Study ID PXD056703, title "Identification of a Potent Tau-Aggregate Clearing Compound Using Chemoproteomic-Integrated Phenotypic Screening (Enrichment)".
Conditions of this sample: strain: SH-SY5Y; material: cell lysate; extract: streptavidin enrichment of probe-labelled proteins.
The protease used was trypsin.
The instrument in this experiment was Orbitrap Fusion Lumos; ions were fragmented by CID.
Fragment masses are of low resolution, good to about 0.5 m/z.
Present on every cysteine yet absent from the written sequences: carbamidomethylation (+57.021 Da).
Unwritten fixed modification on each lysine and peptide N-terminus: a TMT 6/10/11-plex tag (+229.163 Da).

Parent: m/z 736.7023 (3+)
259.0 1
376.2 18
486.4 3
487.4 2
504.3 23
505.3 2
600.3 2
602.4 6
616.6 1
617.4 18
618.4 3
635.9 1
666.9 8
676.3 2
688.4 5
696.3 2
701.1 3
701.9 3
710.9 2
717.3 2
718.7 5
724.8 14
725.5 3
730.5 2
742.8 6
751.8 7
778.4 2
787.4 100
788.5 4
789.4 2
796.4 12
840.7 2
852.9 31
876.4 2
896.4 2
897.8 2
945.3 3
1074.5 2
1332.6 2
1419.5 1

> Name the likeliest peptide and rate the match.
GEGEDEVEEESTALQK (confidence 99%)

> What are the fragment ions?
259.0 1 ?
376.2 18 y1
486.4 3 y2-H2O
487.4 2 ?
504.3 23 y2
505.3 2 y2 13C
600.3 2 ?
602.4 6 ?
616.6 1 ?
617.4 18 y3
618.4 3 y3 13C
635.9 1 ?
666.9 8 b10++
676.3 2 ?
688.4 5 y4
696.3 2 ?
701.1 3 ?
701.9 3 ?
710.9 2 ?
717.3 2 b5
718.7 5 ?
724.8 14 ?
725.5 3 ?
730.5 2 ?
742.8 6 ?
751.8 7 b12-H2O++
778.4 2 ?
787.4 100 b13-H2O++
788.5 4 ?
789.4 2 ?
796.4 12 b13++
840.7 2 ?
852.9 31 b14++
876.4 2 ?
896.4 2 ?
897.8 2 ?
945.3 3 b7
1074.5 2 b8
1332.6 2 b10
1419.5 1 b11

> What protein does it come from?
Remodeling and spacing factor 1 (RSF1, Q96T23), residues 801 to 816.